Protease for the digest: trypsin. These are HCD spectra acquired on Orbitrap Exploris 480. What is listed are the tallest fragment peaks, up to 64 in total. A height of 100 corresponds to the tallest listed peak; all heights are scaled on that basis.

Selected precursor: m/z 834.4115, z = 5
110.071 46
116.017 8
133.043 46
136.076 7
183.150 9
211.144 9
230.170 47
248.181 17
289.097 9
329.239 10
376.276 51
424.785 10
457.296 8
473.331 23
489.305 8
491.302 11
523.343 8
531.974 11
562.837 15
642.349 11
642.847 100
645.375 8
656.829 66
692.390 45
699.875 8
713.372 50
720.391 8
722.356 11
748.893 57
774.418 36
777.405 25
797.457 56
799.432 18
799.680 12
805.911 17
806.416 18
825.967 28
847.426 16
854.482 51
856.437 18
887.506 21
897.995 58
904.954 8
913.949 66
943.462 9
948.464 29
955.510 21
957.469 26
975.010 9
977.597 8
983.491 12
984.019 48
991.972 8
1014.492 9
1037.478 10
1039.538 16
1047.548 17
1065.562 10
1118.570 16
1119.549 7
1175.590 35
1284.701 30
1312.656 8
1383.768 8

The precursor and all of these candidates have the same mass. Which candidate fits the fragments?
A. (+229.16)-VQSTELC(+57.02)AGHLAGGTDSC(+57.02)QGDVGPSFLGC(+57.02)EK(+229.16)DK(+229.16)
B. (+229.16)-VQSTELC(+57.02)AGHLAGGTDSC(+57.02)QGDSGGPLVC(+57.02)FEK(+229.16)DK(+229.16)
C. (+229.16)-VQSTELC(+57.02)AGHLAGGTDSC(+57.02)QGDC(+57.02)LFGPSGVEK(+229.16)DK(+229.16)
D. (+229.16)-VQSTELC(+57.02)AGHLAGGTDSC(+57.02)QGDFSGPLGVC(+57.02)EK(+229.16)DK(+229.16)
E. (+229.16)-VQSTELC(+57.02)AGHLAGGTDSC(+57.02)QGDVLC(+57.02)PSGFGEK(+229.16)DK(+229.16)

Answer: B
Matched b and y ions by option: 26 for A, 34 for B, 26 for C, 26 for D and 26 for E.

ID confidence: 99%
Explained peaks:
m/z 642.847: y6 2+
m/z 656.829: b10 2+
m/z 913.949: b16 2+
m/z 897.995: y12 2+
m/z 748.893: b12 2+
m/z 797.457: y9 2+
m/z 376.276: y1
m/z 854.482: y11 2+
m/z 713.372: b11 2+
m/z 984.019: y14 2+
m/z 230.170: intact tag
m/z 133.043: imm(C(cam))
m/z 110.071: imm(H)
m/z 692.390: y7 2+
m/z 774.418: b5
m/z 1175.590: b9
m/z 1284.701: y6
m/z 948.464: b17-H2O 2+
m/z 825.967: y10 2+
m/z 957.469: b17 2+
m/z 777.405: b13 2+
m/z 955.510: y13 2+
m/z 887.506: b6
m/z 806.416: b14 2+ isotope
m/z 856.437: b15 2+
m/z 805.911: b14 2+
m/z 847.426: b15-H2O 2+
m/z 1118.570: b8
m/z 1039.538: y15-NH3 2+
m/z 562.837: y5 2+
m/z 531.974: y9 3+
m/z 491.302: y2
m/z 329.239: b1
m/z 1037.478: b18 2+
m/z 424.785: y3 2+
m/z 183.150: int. PL-CO
m/z 211.144: int. PL
m/z 975.010: y14-H2O 2+
m/z 289.097: int. C(+57.02)Q
m/z 977.597: y4
m/z 1312.656: b10
m/z 904.954: b16-H2O 2+
m/z 457.296: b2
m/z 645.375: b4
m/z 489.305: y4 2+
m/z 1383.768: y7
m/z 1119.549: y16-NH3 2+